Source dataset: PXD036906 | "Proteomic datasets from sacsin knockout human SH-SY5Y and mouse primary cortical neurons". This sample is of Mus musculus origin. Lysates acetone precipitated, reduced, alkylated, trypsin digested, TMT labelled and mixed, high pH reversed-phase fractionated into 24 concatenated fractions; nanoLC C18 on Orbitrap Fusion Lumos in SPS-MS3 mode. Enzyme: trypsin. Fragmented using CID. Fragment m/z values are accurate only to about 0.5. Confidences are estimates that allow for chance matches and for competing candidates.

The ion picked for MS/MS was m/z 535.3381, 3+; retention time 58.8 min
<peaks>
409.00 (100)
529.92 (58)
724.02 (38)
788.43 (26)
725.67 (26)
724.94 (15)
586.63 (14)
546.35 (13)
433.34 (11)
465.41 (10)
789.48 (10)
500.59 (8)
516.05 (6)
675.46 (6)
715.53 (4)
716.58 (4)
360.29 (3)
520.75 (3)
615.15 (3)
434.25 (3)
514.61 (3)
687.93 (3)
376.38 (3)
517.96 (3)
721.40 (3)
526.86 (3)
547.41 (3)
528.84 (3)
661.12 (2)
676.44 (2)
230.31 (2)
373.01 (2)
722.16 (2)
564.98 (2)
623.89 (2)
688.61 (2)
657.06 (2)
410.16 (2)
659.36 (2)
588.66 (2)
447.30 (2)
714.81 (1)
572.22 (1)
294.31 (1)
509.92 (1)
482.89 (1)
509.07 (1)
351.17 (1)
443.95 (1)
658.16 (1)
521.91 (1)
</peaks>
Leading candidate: (tmt)-K(tmt)NDLELGK(tmt), 99%
Modified residues: a TMT 6/10/11-plex tag on the N-terminus, a TMT 6/10/11-plex tag on K1 and a TMT 6/10/11-plex tag on K8 | Formula: C63[13C]12H129N14[15N]3O20 | Calculated monoisotopic mass: 1602.9913 Da | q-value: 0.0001 | Measured neutral mass: 1602.992 Da
Ion assignments: 376.38: y1, 409.00: b3++, 433.34: y2, 434.25: y2 M+1, 465.41: b4++, 500.59: y7-H2O++, 529.92: b5++, 546.35: y3, 547.41: y3 M+1, 586.63: b6++, 615.15: b7++, 675.46: y4, 676.44: y4 M+1, 788.43: y5 or a3